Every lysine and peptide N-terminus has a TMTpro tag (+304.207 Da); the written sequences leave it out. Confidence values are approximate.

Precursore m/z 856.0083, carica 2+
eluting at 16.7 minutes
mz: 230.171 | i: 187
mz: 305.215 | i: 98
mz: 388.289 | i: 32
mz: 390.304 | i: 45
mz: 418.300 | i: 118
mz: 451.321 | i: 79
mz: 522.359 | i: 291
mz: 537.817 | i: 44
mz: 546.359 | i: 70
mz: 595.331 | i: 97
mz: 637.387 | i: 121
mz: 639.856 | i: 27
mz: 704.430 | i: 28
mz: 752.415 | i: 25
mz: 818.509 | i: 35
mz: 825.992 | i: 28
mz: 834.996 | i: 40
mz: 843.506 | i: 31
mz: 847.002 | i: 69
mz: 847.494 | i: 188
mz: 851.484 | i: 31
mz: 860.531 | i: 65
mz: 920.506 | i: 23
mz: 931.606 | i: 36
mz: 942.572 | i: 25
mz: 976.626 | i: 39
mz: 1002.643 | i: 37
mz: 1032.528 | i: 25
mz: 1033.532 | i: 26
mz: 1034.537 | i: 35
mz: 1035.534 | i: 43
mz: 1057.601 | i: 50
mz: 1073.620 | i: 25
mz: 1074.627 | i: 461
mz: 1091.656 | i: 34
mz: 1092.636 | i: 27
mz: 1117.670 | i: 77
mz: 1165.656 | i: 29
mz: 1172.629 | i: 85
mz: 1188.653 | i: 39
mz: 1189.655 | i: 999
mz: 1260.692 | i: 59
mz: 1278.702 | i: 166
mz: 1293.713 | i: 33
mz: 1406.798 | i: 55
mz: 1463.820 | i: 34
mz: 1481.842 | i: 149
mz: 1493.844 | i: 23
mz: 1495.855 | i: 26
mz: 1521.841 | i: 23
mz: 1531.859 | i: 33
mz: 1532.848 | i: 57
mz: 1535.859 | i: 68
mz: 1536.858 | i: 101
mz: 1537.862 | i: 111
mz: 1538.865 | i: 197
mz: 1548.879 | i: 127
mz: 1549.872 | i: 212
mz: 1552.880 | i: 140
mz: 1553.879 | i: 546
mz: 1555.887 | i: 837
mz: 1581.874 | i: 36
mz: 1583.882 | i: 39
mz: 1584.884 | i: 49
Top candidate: LQGTRVDDAK
Certainty: 0.99
Mods: only the fixed ones; Chemical formula: C61[13C]14H129N17[15N]4O23; Error: +5.8 ppm; Explained intensity: 45%; Protein: Succinate--CoA ligase [ADP-forming] subunit beta, mitochondrial (Sucla2, Q9Z2I9); Residues: 408-417; Protein's organism: Mus musculus; Precursor neutral mass: 1710.002 Da; Order taken from the database: G3-T4
Peak assignments: 1189.66 is b8, 1074.63 is b7, 522.36 is y2, 847.49 is precursor-NH3++, 637.39 is y3, 418.30 is b1, 305.22 is whole tag, 595.33 is b8++, 1172.63 is b8-NH3, 451.32 is y1, 546.36 is b2, 847.00 is precursor-H2O++, 860.53 is b5, 1260.69 is b9, 1057.60 is b7-NH3, 390.30 is a1, 537.82 is b7++, 1293.71 is y9, 851.48 is y5, 843.51 is b5-NH3, 1165.66 is y8, 704.43 is b4, 752.42 is y4, 942.57 is b6-NH3

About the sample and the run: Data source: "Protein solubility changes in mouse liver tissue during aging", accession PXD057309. Organism of origin: Mus musculus. Recorded for this sample: run type: fraction series; material: liver; fraction: 40. The peptides come from proteins digested with trypsin. Spectra were acquired by HCD fragmentation; the instrument was Orbitrap Exploris 480.